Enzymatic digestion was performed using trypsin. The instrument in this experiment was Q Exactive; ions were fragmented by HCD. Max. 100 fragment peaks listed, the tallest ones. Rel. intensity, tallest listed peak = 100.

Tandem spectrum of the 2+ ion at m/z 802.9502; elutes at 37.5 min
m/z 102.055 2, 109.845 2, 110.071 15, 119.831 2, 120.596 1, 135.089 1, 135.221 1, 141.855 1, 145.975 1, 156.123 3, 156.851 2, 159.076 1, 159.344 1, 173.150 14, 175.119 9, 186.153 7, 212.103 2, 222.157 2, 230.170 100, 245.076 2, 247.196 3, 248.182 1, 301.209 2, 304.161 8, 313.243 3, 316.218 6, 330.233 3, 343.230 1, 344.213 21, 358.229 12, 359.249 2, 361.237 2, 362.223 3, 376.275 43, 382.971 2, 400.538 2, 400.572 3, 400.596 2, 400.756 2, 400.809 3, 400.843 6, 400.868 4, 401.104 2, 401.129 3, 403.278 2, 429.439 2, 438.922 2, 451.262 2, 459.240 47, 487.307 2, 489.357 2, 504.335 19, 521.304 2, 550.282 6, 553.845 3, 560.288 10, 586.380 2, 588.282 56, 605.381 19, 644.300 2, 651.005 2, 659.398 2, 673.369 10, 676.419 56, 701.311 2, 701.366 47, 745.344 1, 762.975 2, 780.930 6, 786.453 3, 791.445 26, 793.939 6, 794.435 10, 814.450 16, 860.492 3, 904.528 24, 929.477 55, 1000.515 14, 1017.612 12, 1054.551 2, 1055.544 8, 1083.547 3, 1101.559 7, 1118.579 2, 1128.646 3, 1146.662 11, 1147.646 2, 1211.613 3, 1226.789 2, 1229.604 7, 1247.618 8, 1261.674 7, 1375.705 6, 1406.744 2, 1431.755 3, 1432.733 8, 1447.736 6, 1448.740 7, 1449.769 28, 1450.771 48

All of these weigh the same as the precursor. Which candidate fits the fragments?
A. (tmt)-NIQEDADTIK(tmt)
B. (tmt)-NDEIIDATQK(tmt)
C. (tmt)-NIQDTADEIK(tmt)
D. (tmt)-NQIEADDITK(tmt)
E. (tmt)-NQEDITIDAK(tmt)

Best fit: B
Looking at matched b and y ions, we get 5 for A, 17 for B, 5 for C, 4 for D and 4 for E.

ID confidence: very strong
Interpreted peaks:
- 376.275: y1 +K(tmt)
- 504.335: y2 +Q
- 605.381: y3 +T
- 676.419: y4 +A
- 791.445: y5 +D
- 904.528: y6 +I
- 1017.612: y7 +I
- 1146.662: y8 +E
- 1261.674: y9 +D
- 344.213: b1 +(tmt)-N
- 459.240: b2 +D
- 588.282: b3 +E
- 701.366: b4 +I
- 814.450: b5 +I
- 929.477: b6 +D
- 1000.515: b7 +A
- 1101.559: b8 +T
- 359.249: y1-NH3
- 487.307: y2-NH3
- 659.398: y4-NH3
- 1128.646: y8-H2O
- 1083.547: b8-H2O
- 1211.613: b9-H2O
- 316.218: a1
- 560.288: a3
- 673.369: a4
- 786.453: a5
- 793.939: precursor-H2O++
- 794.435: precursor-NH3++
- 245.076: internal DE
- 102.055: imm(E)
- 230.170: intact tag